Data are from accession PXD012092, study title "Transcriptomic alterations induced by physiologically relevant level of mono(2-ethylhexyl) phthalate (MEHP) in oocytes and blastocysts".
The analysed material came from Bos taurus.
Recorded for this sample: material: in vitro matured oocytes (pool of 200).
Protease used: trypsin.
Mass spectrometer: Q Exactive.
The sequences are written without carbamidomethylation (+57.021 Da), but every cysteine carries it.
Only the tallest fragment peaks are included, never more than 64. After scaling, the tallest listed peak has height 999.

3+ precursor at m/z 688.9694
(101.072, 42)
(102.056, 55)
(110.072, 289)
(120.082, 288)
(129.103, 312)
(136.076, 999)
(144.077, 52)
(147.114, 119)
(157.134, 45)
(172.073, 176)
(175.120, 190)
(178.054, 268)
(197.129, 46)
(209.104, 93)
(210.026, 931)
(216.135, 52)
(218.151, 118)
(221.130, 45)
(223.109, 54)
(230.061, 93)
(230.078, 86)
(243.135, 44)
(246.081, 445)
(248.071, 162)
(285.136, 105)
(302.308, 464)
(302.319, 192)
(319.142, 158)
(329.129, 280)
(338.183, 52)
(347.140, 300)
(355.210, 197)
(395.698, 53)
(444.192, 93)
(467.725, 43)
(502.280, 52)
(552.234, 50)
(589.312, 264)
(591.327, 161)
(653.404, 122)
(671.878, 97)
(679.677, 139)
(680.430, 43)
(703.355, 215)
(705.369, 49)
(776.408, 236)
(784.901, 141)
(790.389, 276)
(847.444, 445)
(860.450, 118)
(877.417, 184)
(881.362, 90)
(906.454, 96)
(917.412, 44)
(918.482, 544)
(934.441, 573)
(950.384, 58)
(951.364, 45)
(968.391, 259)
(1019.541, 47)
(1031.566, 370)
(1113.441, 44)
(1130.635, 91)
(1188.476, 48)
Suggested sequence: NGFFHYDSYGSSNSFHAK
Confidence: 99%
Elemental formula: C94H121N25O29; Calculated monoisotopic mass: 2063.8762 Da; Explained intensity: 42%; Cleavages seen: 13 of 17; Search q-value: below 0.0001; Precursor neutral mass: 2063.886 Da
Identified fragments: imm. Y (136.076), y_9 (934.441), y_1-H2O (129.103), imm. H (110.072), imm. F (120.082), y_7 (790.389), y_5 (589.312), b_8 (968.391), y_6 (703.355), y_3 (355.210), y_8 (877.417), b_2 (172.073), b_3 (319.142), y_1 (147.114), y_2 (218.151), b_7 (881.362), b_8-H2O (950.384), y_7^2+ (395.698), a_2 (144.077), y_3-NH3 (338.183), y_4 (502.280), b_10 (1188.476), b_8-NH3 (951.364), y_9-NH3 (917.412), b_9-H2O (1113.441), y_9^2+ (467.725)